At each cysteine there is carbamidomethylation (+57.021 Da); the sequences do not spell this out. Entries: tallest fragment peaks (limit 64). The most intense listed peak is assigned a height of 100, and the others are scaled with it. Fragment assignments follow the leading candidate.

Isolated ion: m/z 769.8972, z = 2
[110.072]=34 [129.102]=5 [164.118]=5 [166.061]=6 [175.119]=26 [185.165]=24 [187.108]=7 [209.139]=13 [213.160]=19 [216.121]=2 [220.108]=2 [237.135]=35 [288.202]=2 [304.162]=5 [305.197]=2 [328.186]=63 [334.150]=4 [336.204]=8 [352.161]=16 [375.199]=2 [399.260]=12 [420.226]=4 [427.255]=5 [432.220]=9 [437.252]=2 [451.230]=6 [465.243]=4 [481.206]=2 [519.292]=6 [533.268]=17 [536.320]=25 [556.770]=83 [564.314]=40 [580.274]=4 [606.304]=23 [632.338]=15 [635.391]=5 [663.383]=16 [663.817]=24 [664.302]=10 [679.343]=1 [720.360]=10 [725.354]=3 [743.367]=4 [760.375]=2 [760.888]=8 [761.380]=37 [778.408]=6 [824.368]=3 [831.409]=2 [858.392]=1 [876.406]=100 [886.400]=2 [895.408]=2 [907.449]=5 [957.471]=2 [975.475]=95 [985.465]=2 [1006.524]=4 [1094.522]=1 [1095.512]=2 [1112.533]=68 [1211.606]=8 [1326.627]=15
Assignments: y1 +R at 175.119, y2 +E at 304.162, y3 +A at 375.199, y4 +G at 432.220, y5 +T at 533.268, y6 +V at 632.338, y7 +E at 761.380, y8 +D at 876.406, y9 +V at 975.475, y10 +H at 1112.533, y10 2+ at 556.770, y11 +V at 1211.606, y11 2+ at 606.304, y12 +D at 1326.627, y12 2+ at 663.817, y13 2+ +L at 720.360, b2 +VL at 213.160, b3 +D at 328.186, b4 +V at 427.255, b5 +H at 564.314, b6 +V at 663.383, b7 +D at 778.408, b8 +E at 907.449, b9 +V at 1006.524, y7-H2O at 743.367, y8-H2O at 858.392, y9-H2O at 957.471, y10-H2O at 1094.522, y10-NH3 at 1095.512, a2 at 185.165, a4 at 399.260, a5 at 536.320, a6 at 635.391, p-H2O 2+ at 760.888, int. VH-CO at 209.139, int. VH at 237.135, int. VHV at 336.204, int. DVH at 352.161, int. DVHV at 451.230, int. LDVH at 465.243, int. HVDE at 481.206, immonium H at 110.072
Call: VLDVHVDEVTGAER, probability 0.99
Modifications: none
Cleavages seen: 13 of 13
Residues the ladder does not order: none

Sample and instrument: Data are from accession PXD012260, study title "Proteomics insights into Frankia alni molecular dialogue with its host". Sample from Frankia alni ACN14a. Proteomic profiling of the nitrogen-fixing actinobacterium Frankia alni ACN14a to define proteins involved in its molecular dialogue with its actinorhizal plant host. Experimental condition: strain: ACN14a. Proteins were cut into peptides with trypsin. For these measurements the instrument was Q Exactive.